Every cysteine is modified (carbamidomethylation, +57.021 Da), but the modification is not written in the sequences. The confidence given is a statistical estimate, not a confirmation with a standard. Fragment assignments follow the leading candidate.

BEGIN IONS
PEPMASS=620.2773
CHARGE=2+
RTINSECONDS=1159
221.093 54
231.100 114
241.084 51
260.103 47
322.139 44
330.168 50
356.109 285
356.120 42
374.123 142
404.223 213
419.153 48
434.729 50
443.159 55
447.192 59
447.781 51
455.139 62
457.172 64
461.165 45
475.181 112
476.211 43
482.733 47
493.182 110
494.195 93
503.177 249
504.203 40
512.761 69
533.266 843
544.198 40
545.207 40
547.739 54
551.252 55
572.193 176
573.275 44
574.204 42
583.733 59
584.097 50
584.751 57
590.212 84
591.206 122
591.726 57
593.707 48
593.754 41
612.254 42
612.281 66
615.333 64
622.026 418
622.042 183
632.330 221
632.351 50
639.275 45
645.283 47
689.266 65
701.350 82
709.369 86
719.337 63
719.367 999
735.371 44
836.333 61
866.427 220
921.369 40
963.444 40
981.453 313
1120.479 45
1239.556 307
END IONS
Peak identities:
m/z 719.367: y6+
m/z 533.266: y4+
m/z 981.453: y8+
m/z 356.109: b3-H2O+
m/z 503.177: b4-H2O+
m/z 632.330: y5+
m/z 866.427: y7+
m/z 404.223: y3+
m/z 374.123: b3+
m/z 231.100: a2+
m/z 590.212: b5-H2O+
m/z 701.350: y6-H2O+
m/z 689.266: b6-H2O+
m/z 836.333: b7+
m/z 241.084: b2-H2O+
m/z 963.444: y8-H2O+
Sequences that fit:
- Q[Deamidated]EDFSVETQR (prob. 0.98)
PTMs: deamidation on Q1 | Chemical formula: C51H78N14O22 | Precursor mass error: -1.2 ppm | Matched intensity: 53% | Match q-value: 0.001 | Protein match: Lipoprotein (CCNA_02597, A0A0H3C9H7) | Neutral mass: 1238.540 Da | Stretches of unproven order: Q1-E2, T8-R10

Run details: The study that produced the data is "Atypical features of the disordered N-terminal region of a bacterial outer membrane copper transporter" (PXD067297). The sample derives from Caulobacter vibrioides NA1000. Recorded for this sample: strain: NA1000; medium: PYE. The protease here was trypsin. Note that the instrument was timsTOF Pro.